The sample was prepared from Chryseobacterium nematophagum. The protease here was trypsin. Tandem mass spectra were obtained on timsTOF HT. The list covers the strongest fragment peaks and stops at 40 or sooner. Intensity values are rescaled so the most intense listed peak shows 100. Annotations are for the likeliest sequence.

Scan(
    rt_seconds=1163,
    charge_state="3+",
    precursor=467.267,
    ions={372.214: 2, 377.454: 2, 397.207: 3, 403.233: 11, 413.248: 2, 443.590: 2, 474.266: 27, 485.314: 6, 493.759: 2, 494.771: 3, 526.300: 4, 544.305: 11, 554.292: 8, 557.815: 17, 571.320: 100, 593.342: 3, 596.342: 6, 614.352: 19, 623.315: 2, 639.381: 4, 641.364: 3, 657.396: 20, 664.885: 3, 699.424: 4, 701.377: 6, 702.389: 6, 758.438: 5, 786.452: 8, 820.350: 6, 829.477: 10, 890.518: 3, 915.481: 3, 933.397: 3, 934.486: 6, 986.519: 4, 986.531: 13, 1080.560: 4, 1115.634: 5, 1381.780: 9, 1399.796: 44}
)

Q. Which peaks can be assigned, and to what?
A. 372.214 (y10³⁺), 397.207 (PALD internal), 403.233 (y3), 443.590 (y12³⁺), 474.266 (y4), 485.314 (b5), 493.759 (y9²⁺), 554.292 (y5-NH3), 557.815 (y10²⁺), 571.320 (y5), 596.342 (b6-H2O), 614.352 (b6), 664.885 (y12²⁺), 699.424 (y6), 701.377 (b7), 786.452 (y7), 829.477 (b8), 915.481 (y8), 986.531 (y9), 1399.796 (precursor)

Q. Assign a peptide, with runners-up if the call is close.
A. ATIKAESKPALDR
Confidence in the match: high